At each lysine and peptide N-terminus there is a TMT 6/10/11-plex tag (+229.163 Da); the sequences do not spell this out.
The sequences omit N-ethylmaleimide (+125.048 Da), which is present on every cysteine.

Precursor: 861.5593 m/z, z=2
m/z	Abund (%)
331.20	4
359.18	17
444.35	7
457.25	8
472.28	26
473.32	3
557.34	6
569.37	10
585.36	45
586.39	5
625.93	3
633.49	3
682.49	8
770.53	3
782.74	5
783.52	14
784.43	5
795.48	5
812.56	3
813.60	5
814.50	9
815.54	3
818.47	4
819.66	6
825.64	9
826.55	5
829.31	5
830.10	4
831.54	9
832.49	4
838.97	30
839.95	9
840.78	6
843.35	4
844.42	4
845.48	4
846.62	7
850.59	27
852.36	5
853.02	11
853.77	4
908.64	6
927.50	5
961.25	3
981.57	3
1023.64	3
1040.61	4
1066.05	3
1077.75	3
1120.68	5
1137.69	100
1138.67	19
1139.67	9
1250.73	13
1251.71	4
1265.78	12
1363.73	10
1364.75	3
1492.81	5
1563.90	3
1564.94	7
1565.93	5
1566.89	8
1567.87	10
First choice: ELLPLIKPQGR
P(correct): 99%
Modifications: only the fixed ones
Monoisotopic mass: 1721.0969 Da
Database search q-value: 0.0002
From protein: Carbonyl reductase [NADPH] 1 (Cbr1, P48758)
Residues: 124-134
Organism: Mus musculus
Precursor neutral mass: 1721.104 Da
Order taken from the database: P8-R11
Assignments: a1+ = 331.20, b1+ = 359.18, a2+ = 444.35, y4+ = 457.25, b2+ = 472.28, b2+ isotope = 473.32, a3+ = 557.34, y8++ = 569.37, b3+ = 585.36, b3+ isotope = 586.39, y9++ = 625.93, b4+ or y10++ = 682.49, b5+ = 795.48, y5+ = 814.50, y5+ isotope = 815.54, b6+ = 908.64, y6+ = 927.50, y7-NH3+ = 1023.64, y7+ = 1040.61, y8-NH3+ = 1120.68, y8+ = 1137.69, y8+ isotope = 1138.67, y9+ = 1250.73, y9+ isotope = 1251.71, b7+ = 1265.78, y10+ = 1363.73, y10+ isotope = 1364.75

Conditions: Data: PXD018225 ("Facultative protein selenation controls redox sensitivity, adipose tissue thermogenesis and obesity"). The sample was sourced from Mus musculus. Proteins were proteolysed with trypsin. Instrument = LTQ Orbitrap Velos; fragmentation = CID. Fragments were measured at unit resolution, so match them within 0.5 m/z.